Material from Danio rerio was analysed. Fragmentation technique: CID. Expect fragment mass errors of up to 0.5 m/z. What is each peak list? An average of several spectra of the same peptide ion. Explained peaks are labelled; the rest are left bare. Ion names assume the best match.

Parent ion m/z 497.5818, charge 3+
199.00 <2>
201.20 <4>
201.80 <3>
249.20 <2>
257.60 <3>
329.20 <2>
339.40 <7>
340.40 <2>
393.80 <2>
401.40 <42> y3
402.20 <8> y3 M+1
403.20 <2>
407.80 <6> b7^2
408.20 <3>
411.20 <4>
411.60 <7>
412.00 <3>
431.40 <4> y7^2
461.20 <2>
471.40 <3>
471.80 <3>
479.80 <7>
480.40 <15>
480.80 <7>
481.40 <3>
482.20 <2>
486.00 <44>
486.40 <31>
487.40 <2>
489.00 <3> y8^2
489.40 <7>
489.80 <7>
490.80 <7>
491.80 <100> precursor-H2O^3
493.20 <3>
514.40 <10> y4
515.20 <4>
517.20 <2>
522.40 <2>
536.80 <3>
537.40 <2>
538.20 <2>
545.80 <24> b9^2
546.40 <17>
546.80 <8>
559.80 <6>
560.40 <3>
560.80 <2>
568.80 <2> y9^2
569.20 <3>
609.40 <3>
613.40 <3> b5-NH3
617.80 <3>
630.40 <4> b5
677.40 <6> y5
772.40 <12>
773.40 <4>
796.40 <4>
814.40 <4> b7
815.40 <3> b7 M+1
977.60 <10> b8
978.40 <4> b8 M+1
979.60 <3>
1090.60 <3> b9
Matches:
  QLIC[Carbamidomethyl]DPSYIPER - 99%
PTMs: carbamidomethylation on C4; Calculated mass: 1489.7235 Da; Backbone bonds with an ion: 6 of 11